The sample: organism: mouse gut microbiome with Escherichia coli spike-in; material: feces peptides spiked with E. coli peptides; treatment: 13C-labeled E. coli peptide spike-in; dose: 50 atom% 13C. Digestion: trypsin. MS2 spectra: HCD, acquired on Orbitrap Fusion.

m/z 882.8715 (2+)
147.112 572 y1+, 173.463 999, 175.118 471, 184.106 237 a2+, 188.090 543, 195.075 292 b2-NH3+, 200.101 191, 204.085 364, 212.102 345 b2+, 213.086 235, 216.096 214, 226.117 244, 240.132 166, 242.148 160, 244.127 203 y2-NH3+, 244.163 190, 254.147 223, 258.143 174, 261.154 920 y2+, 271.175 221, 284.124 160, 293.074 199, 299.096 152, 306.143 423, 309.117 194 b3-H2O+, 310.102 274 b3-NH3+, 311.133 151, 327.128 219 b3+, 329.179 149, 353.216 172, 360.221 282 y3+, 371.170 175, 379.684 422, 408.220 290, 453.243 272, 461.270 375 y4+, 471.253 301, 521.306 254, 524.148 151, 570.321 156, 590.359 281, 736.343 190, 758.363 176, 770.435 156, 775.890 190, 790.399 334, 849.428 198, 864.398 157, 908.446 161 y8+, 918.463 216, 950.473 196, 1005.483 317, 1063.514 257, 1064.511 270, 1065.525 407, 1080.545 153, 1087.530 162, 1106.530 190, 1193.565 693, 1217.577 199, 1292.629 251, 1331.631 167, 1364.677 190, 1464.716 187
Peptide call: NPDNDDDAFDNATVNK
Chance of being right: 0.90
Mods: none
Molecular formula: C71H105N21O32
Theoretical neutral mass: 1763.7235 Da
Intensity explained: 23%
Observed mass: 1763.728 Da
Residues the ladder does not order: N1-P2, N4-A8, F9-A12